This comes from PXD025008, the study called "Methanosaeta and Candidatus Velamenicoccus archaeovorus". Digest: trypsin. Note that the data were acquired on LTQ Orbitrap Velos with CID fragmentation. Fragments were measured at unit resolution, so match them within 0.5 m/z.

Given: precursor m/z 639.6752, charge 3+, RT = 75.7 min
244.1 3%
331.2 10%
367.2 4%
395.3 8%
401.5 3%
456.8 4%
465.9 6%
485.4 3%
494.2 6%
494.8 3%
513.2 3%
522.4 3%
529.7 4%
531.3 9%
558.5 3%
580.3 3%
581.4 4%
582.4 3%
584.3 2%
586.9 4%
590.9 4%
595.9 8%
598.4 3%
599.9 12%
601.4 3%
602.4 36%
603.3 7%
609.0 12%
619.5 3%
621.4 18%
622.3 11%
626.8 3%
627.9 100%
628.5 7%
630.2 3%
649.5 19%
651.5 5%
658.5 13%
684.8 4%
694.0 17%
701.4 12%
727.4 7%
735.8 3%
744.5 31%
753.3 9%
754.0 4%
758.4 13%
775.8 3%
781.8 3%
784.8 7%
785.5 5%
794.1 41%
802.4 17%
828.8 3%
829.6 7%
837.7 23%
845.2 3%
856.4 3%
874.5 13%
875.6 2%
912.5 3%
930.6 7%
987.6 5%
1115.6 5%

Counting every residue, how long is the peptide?
Peptide length = 17 residues.

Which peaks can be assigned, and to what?
244.1 y2, 331.2 y3, 531.3 y5, 602.4 y6, 701.4 y7, 802.4 y8, 930.6 y9, 465.9 y9++, 522.4 y10++, 595.9 y11++, 753.3 y13++, 598.4 b5, 727.4 b6, 874.5 b7, 987.6 b8, 1115.6 b9, 609.0 b10++, 658.5 b11++, 694.0 b12++, 758.4 b13++, 794.1 b14++, 837.7 b15++, 912.5 y9-H2O, 744.5 y13-H2O++, 580.3 b5-H2O, 856.4 b7-H2O, 599.9 b10-H2O++, 649.5 b11-H2O++, 603.3 y6 isotope, 875.6 b7 isotope

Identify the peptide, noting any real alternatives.
QIAVWEFLQTVAEASPK
Conf.: secure

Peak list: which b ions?
b5, b6, b7, b8, b9, b10, b11, b12, b13, b14 and b15.

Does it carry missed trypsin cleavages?
The peptide contains none.